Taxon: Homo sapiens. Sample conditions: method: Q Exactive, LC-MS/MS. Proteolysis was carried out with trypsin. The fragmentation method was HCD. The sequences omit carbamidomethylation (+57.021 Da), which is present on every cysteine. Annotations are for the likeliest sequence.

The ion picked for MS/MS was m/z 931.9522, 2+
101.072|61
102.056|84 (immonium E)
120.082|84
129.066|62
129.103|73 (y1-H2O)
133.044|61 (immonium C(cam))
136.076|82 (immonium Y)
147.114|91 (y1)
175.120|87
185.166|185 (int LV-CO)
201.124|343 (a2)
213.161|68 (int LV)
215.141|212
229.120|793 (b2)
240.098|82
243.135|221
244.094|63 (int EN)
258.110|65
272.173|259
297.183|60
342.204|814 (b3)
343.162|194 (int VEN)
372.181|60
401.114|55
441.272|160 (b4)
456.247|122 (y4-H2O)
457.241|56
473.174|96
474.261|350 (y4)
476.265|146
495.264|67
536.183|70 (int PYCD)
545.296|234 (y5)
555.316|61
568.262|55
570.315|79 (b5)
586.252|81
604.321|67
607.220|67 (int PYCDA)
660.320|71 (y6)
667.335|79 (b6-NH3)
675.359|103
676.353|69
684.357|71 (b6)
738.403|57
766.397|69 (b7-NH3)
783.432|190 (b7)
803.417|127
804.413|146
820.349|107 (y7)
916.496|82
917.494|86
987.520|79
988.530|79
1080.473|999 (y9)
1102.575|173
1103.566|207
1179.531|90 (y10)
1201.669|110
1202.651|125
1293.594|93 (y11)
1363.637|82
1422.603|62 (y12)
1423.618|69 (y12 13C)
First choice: DLLVENVPYCDAPTQ[Deamidated]K, probability 0.99
Mods: deamidation on Q15
Calculated monoisotopic mass: 1861.8768 Da
Precursor mass error: +7.0 ppm
Matched intensity: 63%
Cleavages seen: 11 of 15
Residues the ladder does not order: D1-L2, P8-Y9, P13-Q15